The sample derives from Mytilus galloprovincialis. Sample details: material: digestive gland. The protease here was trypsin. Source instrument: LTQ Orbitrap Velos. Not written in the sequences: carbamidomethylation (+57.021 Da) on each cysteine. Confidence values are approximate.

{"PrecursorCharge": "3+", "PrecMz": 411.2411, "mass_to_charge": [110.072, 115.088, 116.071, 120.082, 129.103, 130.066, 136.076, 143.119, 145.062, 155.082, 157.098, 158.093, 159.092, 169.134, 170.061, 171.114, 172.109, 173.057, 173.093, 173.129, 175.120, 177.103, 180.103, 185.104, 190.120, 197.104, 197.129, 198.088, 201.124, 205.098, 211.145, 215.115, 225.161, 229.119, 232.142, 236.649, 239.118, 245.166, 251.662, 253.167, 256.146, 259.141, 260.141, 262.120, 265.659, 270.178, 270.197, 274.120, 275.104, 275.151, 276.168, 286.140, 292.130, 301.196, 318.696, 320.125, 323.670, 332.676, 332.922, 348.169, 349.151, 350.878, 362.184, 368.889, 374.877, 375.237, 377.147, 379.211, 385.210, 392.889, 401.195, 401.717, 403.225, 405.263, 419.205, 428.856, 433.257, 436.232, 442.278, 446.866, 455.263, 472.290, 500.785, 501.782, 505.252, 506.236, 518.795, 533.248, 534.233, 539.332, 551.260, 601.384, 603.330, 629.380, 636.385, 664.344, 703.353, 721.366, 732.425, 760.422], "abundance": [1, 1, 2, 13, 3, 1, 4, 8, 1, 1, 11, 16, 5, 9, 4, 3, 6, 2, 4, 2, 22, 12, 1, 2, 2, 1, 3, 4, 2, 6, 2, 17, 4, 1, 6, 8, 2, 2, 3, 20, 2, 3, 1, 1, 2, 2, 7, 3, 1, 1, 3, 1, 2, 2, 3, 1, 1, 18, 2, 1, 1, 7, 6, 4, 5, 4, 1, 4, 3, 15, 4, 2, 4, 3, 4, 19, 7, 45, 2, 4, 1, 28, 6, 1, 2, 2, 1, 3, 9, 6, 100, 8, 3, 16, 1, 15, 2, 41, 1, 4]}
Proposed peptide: LRYPVMPVTR
ID confidence: 99%
Chemical formula: C56H94N16O13S
Monoisotopic mass: 1230.6907 Da
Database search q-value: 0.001
Source protein: Uncharacterized protein (MGAL_10B058110, A0A8B6BEF5)
Location: 547-556
Taxon: Mytilus galloprovincialis
Precursor neutral mass: 1230.701 Da
Order not shown by the fragments: L1-R2
Peaks accounted for:
- 136.076: immonium Y
- 158.093: y1-NH3
- 175.120: y1
- 236.649: y4 2+
- 253.167: b2-NH3
- 259.141: y2-NH3
- 265.659: b4 2+
- 270.197: b2
- 276.168: y2
- 375.237: y3
- 405.263: a3
- 433.257: b3
- 455.263: y4-NH3
- 472.290: y4
- 601.384: a5
- 603.330: y5
- 629.380: b5
- 732.425: a6
- 760.422: b6